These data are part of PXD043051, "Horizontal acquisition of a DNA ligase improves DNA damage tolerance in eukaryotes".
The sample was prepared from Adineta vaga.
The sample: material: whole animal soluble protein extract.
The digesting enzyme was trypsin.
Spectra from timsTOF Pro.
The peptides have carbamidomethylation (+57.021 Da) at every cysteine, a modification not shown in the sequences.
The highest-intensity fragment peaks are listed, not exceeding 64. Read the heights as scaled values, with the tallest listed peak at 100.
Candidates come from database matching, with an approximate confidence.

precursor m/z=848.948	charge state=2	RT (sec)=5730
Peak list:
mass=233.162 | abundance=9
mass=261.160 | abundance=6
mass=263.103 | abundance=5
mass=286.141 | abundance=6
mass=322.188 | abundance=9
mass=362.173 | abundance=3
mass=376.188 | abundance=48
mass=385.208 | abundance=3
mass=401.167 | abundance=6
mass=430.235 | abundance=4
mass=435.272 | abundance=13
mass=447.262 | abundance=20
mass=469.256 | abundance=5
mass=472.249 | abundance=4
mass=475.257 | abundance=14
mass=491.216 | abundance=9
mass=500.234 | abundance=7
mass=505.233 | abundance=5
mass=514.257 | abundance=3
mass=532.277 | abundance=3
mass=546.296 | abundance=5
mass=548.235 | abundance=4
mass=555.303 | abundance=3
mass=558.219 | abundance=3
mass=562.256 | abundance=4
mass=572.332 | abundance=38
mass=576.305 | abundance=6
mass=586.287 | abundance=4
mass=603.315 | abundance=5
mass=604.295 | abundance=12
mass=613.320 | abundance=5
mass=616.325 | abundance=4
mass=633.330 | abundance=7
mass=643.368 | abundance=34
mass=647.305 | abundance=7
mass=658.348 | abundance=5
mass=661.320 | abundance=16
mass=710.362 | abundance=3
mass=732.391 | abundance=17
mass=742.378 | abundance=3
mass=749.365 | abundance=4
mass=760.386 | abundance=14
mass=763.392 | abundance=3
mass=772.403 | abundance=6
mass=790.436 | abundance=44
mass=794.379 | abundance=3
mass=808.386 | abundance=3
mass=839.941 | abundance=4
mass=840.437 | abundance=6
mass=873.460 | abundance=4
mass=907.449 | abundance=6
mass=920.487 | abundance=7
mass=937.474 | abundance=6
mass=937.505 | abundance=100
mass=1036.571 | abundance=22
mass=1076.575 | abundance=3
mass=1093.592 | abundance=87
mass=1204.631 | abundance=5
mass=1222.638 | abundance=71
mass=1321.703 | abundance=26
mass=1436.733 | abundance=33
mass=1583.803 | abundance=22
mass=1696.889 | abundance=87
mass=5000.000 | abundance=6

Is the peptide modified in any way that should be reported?
None to report.

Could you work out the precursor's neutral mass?
It is 1695.881 Da, since (m/z − 1.00728) × 2 gives that value.

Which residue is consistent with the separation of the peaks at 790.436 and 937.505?
A residue mass of 147.068, that of phenylalanine (F), matches the observed gap of 147.069.

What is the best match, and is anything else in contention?
LFDVEGVFFAHLFR [99%]

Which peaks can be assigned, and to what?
{"233.162": "a2", "261.160": "b2", "263.103": "internal-FD", "286.141": "internal-VEG", "322.188": "y2", "362.173": "internal-FDV", "376.188": "b3", "385.208": "internal-VEGV", "401.167": "internal-DVEG", "435.272": "y3", "447.262": "a4", "469.256": "y7^2", "475.257": "b4", "491.216": "internal-FDVE", "555.303": "y4-17", "572.332": "y4", "576.305": "a5", "586.287": "b5-18", "603.315": "y10-17^2", "604.295": "b5", "643.368": "y5", "661.320": "b6", "710.362": "y12-17^2", "732.391": "a7", "742.378": "b7-18", "760.386": "b7", "790.436": "y6", "839.941": "precursor-18^2", "840.437": "precursor-17^2", "907.449": "b8", "920.487": "y7-17", "937.505": "y7", "1036.571": "y8", "1076.575": "y9-17", "1093.592": "y9", "1204.631": "y10-18", "1222.638": "y10", "1321.703": "y11", "1436.733": "y12", "1583.803": "y13", "1696.889": "precursor"}

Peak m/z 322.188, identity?
That peak, m/z 322.188, is y2: the last 2 residues (FR), charge 1+.

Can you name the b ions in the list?
b2, b3, b4, b5, b6, b7 and b8.

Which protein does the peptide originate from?
Proteasome inhibitor PI31 subunit (EDS130_LOCUS19695, A0A814NS09, Adineta ricciae), residues 76 to 89 (not unique: other genes encoding it, 5).

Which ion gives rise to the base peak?
The peak at m/z 937.505 belongs to y7, i.e. the last 7 residues (FFAHLFR), charge 1+.